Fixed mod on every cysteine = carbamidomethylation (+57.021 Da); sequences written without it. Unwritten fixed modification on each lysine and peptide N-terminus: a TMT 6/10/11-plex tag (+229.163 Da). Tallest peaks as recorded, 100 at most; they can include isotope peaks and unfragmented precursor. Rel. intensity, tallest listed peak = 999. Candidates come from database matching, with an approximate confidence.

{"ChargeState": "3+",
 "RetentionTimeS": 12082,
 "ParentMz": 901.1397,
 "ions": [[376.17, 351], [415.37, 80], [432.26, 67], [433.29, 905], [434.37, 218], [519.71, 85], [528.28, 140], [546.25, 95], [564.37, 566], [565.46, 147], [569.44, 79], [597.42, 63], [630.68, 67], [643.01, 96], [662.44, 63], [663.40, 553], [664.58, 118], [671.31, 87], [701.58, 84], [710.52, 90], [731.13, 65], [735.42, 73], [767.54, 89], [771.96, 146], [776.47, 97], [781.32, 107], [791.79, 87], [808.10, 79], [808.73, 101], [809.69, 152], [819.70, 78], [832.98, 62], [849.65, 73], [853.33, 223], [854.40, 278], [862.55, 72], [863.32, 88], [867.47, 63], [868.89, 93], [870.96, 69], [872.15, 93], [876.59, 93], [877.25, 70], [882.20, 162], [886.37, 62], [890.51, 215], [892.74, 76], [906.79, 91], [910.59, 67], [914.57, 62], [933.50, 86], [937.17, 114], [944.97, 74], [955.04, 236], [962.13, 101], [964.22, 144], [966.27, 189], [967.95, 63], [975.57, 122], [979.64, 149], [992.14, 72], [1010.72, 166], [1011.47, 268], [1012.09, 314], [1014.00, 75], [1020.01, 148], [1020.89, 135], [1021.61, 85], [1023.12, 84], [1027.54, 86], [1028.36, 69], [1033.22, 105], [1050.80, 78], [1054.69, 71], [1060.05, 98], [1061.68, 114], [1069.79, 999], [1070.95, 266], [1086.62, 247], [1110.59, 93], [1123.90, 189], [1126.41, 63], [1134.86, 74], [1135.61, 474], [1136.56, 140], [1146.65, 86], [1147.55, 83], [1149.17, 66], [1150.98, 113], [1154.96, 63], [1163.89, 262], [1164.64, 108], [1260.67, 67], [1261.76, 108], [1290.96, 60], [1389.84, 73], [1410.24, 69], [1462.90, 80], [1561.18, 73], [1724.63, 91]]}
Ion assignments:
y1 376.17
y6^2 432.26
y2 433.29
y2 isotope 434.37
b3 528.28
y3-18 546.25
y3 564.37
y3 isotope 565.46
b4-98 597.42
y4 663.40
y4 isotope 664.58
b5-98 710.52
b12-18^2 771.96
y5 776.47
b12^2 781.32
b13^2 862.55
y6 863.32
parent-98^3 868.89
b14-98^2 870.96
b15-98^2 914.57
b16^2 1020.01
b17^2 1069.79
b8 1146.65
b19^2 1163.89
b9 1260.67
b12-98 1462.90
Match: NAIS(ph)LPQLNQATYDSLVMGK
Certainty: 98%
Molecular formula: C110[13C]8H196N27[15N]2O38PS; Precursor error: +0.3 ppm; Intensity explained: 40%; Bonds covered: 11 of 19; Taxon: Mus musculus; Neutral mass: 2700.397 Da

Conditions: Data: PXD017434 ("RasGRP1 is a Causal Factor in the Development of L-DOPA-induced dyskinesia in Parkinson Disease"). The origin of the sample is Mus musculus. Sample details: material: striatum; treatment: L-DOPA; extract: phosphopeptide enrichment (Fe-NTA). Protease used: trypsin. The spectra come from Orbitrap Fusion, and fragmentation was by CID. Fragment m/z values are accurate only to about 0.5.